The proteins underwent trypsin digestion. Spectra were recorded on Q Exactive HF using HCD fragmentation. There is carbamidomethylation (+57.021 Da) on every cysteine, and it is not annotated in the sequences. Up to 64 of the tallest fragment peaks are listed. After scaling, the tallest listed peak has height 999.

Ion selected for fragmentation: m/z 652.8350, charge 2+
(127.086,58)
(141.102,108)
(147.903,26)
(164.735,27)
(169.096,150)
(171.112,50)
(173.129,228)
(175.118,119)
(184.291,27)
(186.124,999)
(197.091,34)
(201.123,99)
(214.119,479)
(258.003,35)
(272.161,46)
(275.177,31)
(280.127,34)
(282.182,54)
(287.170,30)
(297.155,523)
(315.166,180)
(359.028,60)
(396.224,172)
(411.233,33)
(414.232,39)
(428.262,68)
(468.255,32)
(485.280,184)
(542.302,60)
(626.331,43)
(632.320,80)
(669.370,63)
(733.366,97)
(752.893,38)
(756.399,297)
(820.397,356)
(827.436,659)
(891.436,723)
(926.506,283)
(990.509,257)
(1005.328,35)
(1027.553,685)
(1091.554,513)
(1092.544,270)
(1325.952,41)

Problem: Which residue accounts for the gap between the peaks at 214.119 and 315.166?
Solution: gap=101.047; residue=threonine (T); residue mass=101.048

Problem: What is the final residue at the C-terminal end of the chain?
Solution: Arginine, R.

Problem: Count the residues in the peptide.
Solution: A total of 13 residues.

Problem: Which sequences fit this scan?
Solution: NVTVASTM[Oxidation]GPGVR - secure

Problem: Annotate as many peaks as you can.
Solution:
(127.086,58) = n/a
(141.102,108) = n/a
(147.903,26) = n/a
(164.735,27) = n/a
(169.096,150) = n/a
(171.112,50) = int. VA
(173.129,228) = int. VT-28
(175.118,119) = y1
(184.291,27) = n/a
(186.124,999) = a2
(197.091,34) = b2-17
(201.123,99) = int. VT
(214.119,479) = b2
(258.003,35) = n/a
(272.161,46) = int. TVA
(275.177,31) = n/a
(280.127,34) = n/a
(282.182,54) = n/a
(287.170,30) = a3
(297.155,523) = b3-18
(315.166,180) = b3
(359.028,60) = n/a
(396.224,172) = b4-18
(411.233,33) = y4-17
(414.232,39) = b4
(428.262,68) = y4
(468.255,32) = y5-17
(485.280,184) = b5
(542.302,60) = n/a
(626.331,43) = n/a
(632.320,80) = y6
(669.370,63) = y7-64
(733.366,97) = y7
(752.893,38) = n/a
(756.399,297) = y8-64
(820.397,356) = b8
(827.436,659) = y9-64
(891.436,723) = y9
(926.506,283) = y10-64
(990.509,257) = y10
(1005.328,35) = n/a
(1027.553,685) = y11-64
(1091.554,513) = y11
(1092.544,270) = n/a
(1325.952,41) = n/a

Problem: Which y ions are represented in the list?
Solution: y1, y4, y6, y7, y9, y10 and y11.